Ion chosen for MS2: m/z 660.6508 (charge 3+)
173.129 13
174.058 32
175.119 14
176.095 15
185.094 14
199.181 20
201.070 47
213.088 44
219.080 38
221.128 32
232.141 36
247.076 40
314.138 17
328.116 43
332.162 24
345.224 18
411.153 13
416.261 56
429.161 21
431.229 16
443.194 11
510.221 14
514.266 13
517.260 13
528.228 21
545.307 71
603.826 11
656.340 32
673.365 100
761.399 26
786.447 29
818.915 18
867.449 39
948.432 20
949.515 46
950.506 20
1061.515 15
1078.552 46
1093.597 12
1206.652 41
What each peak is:
- y1 +R, 175.119
- y2 +G, 232.141
- y3 +I, 345.224
- y4 +A, 416.261
- y5 +E, 545.307
- y6 +Q, 673.365
- y7 +I, 786.447
- y8 +Y, 949.515
- y9 +E, 1078.552
- y10 +K, 1206.652
- y10^2+, 603.826
- y13^2+ +DTV, 761.399
- y14^2+ +D, 818.915
- y15^2+ +P, 867.449
- b2 +MD, 247.076
- y6-NH3, 656.340
- y9-NH3, 1061.515
- b8-NH3^2+, 443.194
- a2, 219.080
- internal DP-CO, 185.094
- internal DP, 213.088
- internal DPD, 328.116
- internal PDDT, 429.161
- internal PDDTV, 528.228
Proposed peptide: MDPDDTVKEYIQEAIGR, near certain
Theoretical neutral mass: 1978.9306 Da
Precursor mass error: -0.0 ppm
Matched intensity: 72%
Bonds covered: 13 of 16
Protein match: Karyopherin beta (PF3D7_0524000, Q8I3M5)
Position in protein: 616-632
Organism: Plasmodium falciparum
Stretches of unproven order: M1-D2, D5-V7

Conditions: The specimen is from Plasmodium falciparum 3D7. Recorded for this sample: strain: 3D7. The proteins were cleaved with trypsin. For these measurements the instrument was Q Exactive HF-X and fragmentation was done by HCD.